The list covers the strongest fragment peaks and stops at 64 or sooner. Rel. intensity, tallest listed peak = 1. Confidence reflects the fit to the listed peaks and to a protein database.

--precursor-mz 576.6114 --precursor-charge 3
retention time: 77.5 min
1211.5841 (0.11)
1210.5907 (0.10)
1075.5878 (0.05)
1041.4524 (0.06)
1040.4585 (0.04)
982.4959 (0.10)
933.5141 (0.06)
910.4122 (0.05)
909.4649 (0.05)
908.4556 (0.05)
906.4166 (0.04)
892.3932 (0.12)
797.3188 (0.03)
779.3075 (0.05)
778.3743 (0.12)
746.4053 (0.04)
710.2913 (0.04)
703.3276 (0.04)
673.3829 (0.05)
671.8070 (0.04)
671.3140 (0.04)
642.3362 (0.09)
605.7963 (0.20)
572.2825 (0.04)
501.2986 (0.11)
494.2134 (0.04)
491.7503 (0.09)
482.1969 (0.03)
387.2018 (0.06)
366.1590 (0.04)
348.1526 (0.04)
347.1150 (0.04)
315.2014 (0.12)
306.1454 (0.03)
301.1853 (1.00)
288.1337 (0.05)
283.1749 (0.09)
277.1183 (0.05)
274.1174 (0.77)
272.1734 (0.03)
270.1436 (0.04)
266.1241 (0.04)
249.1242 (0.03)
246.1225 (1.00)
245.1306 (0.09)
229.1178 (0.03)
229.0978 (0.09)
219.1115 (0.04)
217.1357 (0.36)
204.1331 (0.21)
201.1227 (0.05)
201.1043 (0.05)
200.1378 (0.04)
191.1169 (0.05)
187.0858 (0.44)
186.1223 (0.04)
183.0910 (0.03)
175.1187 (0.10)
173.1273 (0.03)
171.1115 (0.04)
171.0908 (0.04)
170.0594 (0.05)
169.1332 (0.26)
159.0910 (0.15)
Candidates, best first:
1. SWLMPMHQTDSLPGK (98%)
PTMs: none
Calculated mass: 1726.8171 Da
Precursor error: -2.7 ppm
Explained intensity: 66%
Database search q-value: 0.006
Ions assigned: 159.0910 -> imm W, 173.1273 -> int. SL-CO, 186.1223 -> y2-H2O, 201.1043 -> int. MP-CO, 201.1227 -> int. SL, 204.1331 -> y2, 217.1357 -> int. LM-CO, 229.0978 -> int. MP, 245.1306 -> int. LM, 246.1225 -> a2, 266.1241 -> int. HQ, 274.1174 -> b2, 283.1749 -> y3-H2O, 301.1853 -> y3, 366.1590 -> int. PMH, 387.2018 -> b3, 482.1969 -> int. HQTD, 491.7503 -> y9^2, 494.2134 -> int. PMHQ, 501.2986 -> y5, 605.7963 -> y11^2, 671.3140 -> y12^2, 710.2913 -> int. PMHQTD, 982.4959 -> y9, 1210.5907 -> y11, 1211.5841 -> y11 isotope

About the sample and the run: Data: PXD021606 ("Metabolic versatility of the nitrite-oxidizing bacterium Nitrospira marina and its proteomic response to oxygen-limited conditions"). Sample organism: Nitrospira marina Nb-295. Sample details: strain: Nb-295; material: cells. The enzyme used for digestion was trypsin. Acquisition instrument: Q Exactive.